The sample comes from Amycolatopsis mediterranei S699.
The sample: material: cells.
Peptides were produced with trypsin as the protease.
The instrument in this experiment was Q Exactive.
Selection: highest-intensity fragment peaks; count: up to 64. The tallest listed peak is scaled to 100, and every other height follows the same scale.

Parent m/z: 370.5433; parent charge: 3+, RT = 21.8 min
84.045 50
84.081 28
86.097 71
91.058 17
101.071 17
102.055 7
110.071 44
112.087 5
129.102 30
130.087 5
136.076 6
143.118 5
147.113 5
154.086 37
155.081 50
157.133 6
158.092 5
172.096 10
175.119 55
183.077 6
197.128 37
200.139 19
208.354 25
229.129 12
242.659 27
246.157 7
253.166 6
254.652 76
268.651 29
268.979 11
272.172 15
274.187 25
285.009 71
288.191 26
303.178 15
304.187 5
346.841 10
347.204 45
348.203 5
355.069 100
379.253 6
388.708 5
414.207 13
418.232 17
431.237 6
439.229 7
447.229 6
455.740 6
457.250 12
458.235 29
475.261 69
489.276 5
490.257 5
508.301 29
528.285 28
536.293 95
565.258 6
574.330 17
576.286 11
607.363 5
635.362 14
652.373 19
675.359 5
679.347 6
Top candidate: LREHVQTAR
ID confidence: 99%
Elemental formula: C46H80N18O14
Calculated mass: 1108.6101 Da
Bond coverage: 5 of 8
Source protein: Pyridoxamine 5'-phosphate oxidase (RAM_03245, A0A9R0NR87)
Neutral mass: 1108.608 Da
Residues whose order the peaks leave open: L1-H4
Peak labels:
y1	175.12
y2	246.16
y3	347.20
y4	475.26
y5	574.33
b4	536.29
b4++	268.65
b5	635.36
y1-NH3	158.09
y2-NH3	229.13
y4-H2O	457.25
y4-NH3	458.24
y8-NH3++	490.26
b2-NH3	253.17
a4	508.30
imm(E-H2O)	84.05
imm(L/I)	86.10
imm(Q)	101.07
imm(E)	102.06
imm(H)	110.07
imm(R-NH3)	112.09